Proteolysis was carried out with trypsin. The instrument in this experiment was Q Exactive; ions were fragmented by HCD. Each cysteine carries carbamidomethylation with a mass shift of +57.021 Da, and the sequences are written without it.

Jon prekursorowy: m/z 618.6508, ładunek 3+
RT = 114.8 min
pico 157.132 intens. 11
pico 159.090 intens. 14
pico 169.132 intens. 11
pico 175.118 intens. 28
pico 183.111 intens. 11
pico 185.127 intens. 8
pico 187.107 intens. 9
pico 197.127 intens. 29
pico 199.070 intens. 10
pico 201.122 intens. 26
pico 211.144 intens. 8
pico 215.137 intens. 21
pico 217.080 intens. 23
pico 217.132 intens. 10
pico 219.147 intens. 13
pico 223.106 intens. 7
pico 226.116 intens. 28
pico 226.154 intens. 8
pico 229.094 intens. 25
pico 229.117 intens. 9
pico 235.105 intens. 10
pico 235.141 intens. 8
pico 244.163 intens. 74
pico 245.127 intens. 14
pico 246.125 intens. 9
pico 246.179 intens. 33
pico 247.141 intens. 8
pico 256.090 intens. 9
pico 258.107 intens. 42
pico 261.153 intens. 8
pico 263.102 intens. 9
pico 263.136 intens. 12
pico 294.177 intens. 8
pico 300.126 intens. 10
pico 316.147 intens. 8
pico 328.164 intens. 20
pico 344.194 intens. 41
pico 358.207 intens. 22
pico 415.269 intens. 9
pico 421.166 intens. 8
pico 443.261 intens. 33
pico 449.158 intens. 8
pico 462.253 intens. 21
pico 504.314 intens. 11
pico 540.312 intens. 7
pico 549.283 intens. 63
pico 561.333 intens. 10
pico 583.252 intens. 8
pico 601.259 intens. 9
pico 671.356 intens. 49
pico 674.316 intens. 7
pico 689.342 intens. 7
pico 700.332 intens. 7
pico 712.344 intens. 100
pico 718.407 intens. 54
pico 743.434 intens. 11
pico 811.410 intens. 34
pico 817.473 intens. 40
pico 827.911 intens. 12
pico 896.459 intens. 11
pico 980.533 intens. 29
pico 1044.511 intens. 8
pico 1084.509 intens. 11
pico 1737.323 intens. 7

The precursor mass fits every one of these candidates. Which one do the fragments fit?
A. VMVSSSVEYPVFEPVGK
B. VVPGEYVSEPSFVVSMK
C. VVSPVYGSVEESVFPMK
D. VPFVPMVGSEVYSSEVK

D fits best. Per candidate, the matched b and y ions number 0 for A, 0 for B, 0 for C and 11 for D.

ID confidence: near certain, 99%
Marked peaks:
712.344	y(6)
549.283	y(5)
671.356	b(6)
344.194	b(3)
811.410	y(7)
443.261	b(4)
246.179	y(2)
197.127	b(2)
462.253	y(4)
328.164	int(VPM)
169.132	a(2)
896.459	b(9)-H2O
1084.509	y(10)
415.269	a(4)
601.259	int(PMVGSE)
316.147	int(SEV)
540.312	b(5)